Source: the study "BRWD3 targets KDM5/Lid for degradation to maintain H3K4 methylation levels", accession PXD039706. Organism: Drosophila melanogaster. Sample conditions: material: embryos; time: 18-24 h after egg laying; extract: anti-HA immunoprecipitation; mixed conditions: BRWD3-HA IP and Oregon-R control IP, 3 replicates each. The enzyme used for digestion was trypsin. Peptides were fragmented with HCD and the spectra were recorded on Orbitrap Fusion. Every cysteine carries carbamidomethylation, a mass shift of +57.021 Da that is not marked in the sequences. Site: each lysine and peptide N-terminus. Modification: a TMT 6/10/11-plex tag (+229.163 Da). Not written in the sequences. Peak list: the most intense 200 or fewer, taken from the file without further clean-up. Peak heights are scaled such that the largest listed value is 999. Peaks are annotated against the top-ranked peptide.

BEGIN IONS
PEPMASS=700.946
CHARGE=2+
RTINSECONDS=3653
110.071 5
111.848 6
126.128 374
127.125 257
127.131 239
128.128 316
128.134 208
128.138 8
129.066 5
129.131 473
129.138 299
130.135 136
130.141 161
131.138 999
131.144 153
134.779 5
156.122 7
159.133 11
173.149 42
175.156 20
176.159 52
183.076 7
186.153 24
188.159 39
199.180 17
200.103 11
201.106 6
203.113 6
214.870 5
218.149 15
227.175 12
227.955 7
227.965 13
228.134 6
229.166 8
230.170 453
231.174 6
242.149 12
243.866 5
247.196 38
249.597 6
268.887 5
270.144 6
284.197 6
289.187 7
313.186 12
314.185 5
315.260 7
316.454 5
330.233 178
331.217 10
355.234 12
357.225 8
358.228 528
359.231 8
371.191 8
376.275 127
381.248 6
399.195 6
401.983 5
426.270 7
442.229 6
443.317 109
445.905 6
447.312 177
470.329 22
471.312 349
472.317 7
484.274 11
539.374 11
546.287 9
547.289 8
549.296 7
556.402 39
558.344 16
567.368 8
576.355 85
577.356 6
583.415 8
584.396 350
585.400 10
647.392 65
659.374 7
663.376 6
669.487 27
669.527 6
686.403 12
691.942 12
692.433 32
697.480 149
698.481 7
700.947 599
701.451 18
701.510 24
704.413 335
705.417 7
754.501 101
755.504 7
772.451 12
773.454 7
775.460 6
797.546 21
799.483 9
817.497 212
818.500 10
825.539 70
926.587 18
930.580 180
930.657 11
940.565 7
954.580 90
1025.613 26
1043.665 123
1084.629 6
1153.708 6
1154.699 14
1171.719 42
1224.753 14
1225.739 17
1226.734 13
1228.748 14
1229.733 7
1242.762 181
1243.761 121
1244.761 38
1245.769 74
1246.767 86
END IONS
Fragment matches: y1+ at 376.275 | y2+ at 447.312 | y3+ at 576.355 | y4+ at 647.392 | y5+ at 704.413 | y6+ at 817.497 | y7+ at 930.580 | y8+ at 1043.665 | b1+ at 358.228 | b2+ at 471.312 | b3+ at 584.396 | b4+ at 697.480 | b5+ at 754.501 | b6+ at 825.539 | b7+ at 954.580 | b8+ at 1025.613 | y3-H2O+ at 558.344 | y5-H2O+ at 686.403 | y6-H2O+ at 799.483 | b3-NH3+ at 567.368 | a1+ at 330.233 | a2+ at 443.317 | a3+ at 556.402 | a4+ at 669.487 | a6+ at 797.546 | a7+ at 926.587 | prec-H2O++ at 691.942 | prec-NH3++ at 692.433 | prec++ at 700.947 | internal-GA at 129.066 | internal-IL-CO at 199.180 | internal-IL at 227.175 | internal-LGA at 242.149 | internal-LLG at 284.197 | internal-LLGA at 355.234 | internal-LGAE at 371.191 | tag ion at 230.170 | tag reporter at 126.128 | tag reporter at 127.125 | tag reporter at 127.131 | tag reporter at 128.128 | tag reporter at 128.134 | tag reporter at 128.138 | tag reporter at 129.131 | tag reporter at 129.138 | tag reporter at 130.135 | tag reporter at 130.141 | tag reporter at 131.138 | tag reporter at 131.144 | tag ion iso1 at 231.174 | b1+ iso1 at 359.231 | b2+ iso1 at 472.317 | y3+ iso1 at 577.356 | b3+ iso1 at 585.400 | b4+ iso1 at 698.481 | prec++ iso1 at 701.451 | y5+ iso1 at 705.417 | b5+ iso1 at 755.504 | y6+ iso1 at 818.500
Putative peptide: QILLGAEAK 0.99
Monoisotopic mass: 1399.8804 Da
Explained intensity: 87%
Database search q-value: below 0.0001
Source protein: Nucleoplasmin-like protein (Nlp, Q27415)
Residues: 36-44